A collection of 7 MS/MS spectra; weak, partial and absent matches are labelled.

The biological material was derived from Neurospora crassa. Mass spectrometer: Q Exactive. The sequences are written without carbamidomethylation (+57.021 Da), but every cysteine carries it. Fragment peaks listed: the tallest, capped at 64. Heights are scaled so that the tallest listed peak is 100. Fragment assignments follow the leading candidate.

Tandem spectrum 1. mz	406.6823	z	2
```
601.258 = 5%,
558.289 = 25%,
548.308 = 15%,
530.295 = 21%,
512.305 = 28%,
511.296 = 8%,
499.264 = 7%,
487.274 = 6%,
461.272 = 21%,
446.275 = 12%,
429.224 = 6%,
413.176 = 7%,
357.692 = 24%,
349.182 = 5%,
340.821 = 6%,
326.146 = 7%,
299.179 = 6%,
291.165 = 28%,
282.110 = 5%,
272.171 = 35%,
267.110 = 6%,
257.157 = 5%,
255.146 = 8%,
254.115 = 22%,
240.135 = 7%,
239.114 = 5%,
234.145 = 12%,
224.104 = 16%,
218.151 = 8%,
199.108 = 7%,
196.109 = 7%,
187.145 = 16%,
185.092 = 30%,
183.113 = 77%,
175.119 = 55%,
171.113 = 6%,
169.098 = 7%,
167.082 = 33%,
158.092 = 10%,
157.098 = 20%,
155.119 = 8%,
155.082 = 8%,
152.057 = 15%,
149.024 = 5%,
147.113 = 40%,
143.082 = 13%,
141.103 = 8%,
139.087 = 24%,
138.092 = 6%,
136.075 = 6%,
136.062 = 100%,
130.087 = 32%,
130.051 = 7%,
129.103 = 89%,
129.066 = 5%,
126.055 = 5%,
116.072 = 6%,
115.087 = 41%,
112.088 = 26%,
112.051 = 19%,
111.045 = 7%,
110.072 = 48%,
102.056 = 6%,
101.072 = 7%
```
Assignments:
147.113  y1 +K
234.145  y2 +S
291.165  y3 +G
461.272  y5 +GL
548.308  y6 +S
129.103  y1-H2O
130.087  y1-NH3
530.295  y6-H2O
167.082  b2-H3PO4
254.115  b3-H3PO4
357.692  p-H3PO4^2+
Peptide call: S(+79.97)PSGLGSK
Conf.: 95%
Other possibilities: none
Theoretical neutral mass: 811.3477 Da

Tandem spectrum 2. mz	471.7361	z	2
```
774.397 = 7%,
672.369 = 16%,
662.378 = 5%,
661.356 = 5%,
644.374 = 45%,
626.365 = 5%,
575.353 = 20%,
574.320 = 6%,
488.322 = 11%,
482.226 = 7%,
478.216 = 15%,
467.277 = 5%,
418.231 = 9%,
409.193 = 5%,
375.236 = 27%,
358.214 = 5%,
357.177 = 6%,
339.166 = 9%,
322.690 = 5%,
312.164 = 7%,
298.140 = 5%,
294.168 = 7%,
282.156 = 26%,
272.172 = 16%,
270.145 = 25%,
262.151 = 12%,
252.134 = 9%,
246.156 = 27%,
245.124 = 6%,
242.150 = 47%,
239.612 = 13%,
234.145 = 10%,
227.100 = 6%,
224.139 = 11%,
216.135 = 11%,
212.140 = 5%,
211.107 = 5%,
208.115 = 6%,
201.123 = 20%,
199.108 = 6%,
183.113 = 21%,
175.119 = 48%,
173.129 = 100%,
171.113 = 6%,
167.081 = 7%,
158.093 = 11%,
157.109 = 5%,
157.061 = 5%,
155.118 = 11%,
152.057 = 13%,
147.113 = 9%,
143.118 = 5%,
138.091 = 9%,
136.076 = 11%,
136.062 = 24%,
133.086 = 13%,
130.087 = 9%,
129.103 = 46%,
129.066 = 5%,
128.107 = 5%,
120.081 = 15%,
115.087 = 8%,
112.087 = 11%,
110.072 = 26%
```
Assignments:
175.119  y1 +R
262.151  y2 +S
375.236  y3 +L
575.353  y5 +IS
201.123  b2 +IS
157.109  y1-H2O
158.093  y1-NH3
245.124  y2-NH3
644.374  y6-H3PO4
322.690  y6-H3PO4^2+
183.113  b2-H2O
270.145  b3-H3PO4
173.129  a2
112.087  R-NH3 immonium
Peptide call: ISS(+79.97)ISLSR
Conf.: 90%
Other possibilities: IS(+79.97)SISLSR - 10%
The doubt is over which residue is modified.
Theoretical neutral mass: 941.4583 Da

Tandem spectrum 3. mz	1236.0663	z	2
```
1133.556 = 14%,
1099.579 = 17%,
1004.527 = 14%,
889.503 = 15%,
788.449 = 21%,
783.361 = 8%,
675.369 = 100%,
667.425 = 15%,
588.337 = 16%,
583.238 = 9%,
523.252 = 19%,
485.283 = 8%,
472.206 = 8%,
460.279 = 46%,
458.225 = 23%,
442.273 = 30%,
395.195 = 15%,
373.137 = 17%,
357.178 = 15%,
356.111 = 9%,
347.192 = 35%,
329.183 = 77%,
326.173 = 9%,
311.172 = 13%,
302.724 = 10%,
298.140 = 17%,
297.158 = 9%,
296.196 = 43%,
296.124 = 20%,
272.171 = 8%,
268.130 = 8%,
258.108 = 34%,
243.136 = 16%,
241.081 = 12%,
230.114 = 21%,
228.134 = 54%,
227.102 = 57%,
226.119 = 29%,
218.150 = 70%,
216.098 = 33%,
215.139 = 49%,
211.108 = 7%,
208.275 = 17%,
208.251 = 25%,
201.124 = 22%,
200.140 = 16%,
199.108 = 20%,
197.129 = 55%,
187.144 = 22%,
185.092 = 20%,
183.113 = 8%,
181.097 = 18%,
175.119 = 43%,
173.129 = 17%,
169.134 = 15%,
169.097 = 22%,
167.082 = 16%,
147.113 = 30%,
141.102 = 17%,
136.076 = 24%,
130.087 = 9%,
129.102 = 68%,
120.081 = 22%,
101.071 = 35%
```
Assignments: none made
Peptide call: none found

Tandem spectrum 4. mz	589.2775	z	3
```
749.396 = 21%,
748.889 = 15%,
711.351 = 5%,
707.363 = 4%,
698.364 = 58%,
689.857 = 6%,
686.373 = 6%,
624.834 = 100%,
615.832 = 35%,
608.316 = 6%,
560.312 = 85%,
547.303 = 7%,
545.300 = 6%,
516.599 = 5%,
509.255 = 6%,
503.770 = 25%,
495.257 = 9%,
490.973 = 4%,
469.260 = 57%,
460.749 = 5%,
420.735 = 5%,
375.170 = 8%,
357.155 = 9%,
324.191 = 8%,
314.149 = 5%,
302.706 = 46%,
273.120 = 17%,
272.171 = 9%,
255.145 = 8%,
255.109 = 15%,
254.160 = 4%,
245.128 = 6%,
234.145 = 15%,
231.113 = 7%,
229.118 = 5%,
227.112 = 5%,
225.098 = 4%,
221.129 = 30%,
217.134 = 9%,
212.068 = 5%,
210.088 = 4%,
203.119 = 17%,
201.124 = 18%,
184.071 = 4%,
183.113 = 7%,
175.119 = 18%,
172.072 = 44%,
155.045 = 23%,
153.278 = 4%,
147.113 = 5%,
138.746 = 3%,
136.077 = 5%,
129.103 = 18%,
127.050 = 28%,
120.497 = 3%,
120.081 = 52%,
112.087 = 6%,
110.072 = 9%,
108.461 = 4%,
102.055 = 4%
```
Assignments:
175.119  y1 +R
272.171  y2 +P
547.303  y4 +FQ
420.735  y6^2+ +HR
469.260  y7^2+ +P
172.072  b2 +GN
273.120  b3 +T
254.160  y2-H2O
255.145  y2-NH3
686.373  y5-NH3
460.749  y7-NH3^2+
503.770  y8-H3PO4^2+
560.312  y9-H3PO4^2+
624.834  y10-H3PO4^2+
698.364  y11-H3PO4^2+
748.889  y12-H3PO4^2+
155.045  b2-NH3
255.109  b3-H2O
245.128  a3
102.055  E immonium
110.072  H immonium
112.087  R-NH3 immonium
120.081  F immonium
749.396  y12-H3PO4^2+ M+1
Peptide call: GNTFEIS(+79.97)PHRFQPR
Conf.: 99%
Other possibilities: none
Theoretical neutral mass: 1764.8097 Da

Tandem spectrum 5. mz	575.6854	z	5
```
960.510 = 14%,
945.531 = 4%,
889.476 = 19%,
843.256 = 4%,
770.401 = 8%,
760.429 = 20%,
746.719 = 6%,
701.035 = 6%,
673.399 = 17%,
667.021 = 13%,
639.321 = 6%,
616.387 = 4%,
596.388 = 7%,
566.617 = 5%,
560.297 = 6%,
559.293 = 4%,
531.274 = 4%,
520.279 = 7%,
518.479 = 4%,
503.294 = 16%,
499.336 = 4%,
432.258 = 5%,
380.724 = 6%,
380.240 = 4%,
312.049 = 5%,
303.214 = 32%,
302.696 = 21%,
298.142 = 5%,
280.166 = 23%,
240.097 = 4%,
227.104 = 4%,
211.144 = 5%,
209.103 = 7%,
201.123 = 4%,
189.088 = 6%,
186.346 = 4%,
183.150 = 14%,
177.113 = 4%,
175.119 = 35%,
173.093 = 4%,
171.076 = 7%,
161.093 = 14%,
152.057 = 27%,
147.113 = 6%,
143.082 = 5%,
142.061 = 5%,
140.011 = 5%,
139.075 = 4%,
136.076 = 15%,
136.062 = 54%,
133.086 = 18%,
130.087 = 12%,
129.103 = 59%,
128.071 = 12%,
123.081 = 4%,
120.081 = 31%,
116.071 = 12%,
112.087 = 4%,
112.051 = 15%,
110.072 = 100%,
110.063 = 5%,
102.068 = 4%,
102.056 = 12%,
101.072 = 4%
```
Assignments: none made
Peptide call: no reliable match

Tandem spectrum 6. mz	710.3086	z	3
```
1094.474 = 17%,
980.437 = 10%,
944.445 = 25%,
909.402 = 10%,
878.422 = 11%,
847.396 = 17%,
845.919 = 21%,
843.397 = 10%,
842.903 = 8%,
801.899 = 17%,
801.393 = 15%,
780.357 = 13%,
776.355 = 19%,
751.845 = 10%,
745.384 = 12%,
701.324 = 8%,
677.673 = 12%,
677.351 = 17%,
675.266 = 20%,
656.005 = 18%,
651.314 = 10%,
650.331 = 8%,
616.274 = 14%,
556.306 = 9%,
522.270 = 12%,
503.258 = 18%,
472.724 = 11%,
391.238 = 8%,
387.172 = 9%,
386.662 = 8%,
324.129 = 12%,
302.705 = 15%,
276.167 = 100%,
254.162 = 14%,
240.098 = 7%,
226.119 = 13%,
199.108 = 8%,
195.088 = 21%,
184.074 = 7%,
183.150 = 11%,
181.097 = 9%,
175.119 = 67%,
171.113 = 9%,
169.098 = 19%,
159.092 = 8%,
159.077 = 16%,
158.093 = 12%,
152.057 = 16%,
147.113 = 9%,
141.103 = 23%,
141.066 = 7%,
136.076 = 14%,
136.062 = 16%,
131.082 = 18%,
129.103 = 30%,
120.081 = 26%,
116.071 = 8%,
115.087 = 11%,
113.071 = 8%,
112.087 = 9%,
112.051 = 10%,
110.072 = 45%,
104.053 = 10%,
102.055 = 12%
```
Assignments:
175.119  y1 +R
226.119  y3^2+ +FE
522.270  y4 +A
651.314  y5 +E
780.357  y6 +E
909.402  y7 +E
980.437  y8 +A
1094.474  y9 +N
616.274  y10^2+ +H
701.324  y12^2+ +GL
751.845  y13^2+ +T
159.077  b2 +AS
158.093  y1-NH3
842.903  y15-H3PO4^2+
141.066  b2-H2O
131.082  a2
102.055  E immonium
110.072  H immonium
112.087  R-NH3 immonium
120.081  F immonium
843.397  y15-H3PO4^2+ M+1
Peptide call: ASSTS(+79.97)LTGLHNAEEEAFER
Conf.: 85%
Other possibilities: ASS(+79.97)TSLTGLHNAEEEAFER - 5%
The doubt is over which residue is modified.
Theoretical neutral mass: 2127.9110 Da

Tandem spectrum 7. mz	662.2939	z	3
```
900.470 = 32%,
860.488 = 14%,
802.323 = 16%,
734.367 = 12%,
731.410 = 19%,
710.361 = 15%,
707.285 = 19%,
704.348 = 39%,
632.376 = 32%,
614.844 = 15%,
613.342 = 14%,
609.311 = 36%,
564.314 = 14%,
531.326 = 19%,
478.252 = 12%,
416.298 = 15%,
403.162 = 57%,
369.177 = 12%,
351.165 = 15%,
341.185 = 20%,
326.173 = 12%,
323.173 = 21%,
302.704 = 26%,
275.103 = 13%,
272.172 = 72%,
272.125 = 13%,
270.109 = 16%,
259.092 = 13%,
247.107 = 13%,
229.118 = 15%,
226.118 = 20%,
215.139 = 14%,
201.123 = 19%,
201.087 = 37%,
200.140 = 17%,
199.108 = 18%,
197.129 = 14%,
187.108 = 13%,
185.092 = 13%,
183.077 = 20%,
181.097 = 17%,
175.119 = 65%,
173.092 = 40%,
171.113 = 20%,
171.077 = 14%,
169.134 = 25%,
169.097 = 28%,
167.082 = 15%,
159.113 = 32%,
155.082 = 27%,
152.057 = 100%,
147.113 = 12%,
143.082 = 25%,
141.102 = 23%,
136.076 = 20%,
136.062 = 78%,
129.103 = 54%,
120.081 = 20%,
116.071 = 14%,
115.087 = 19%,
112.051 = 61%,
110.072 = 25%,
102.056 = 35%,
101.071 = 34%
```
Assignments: none made
Peptide call: not identified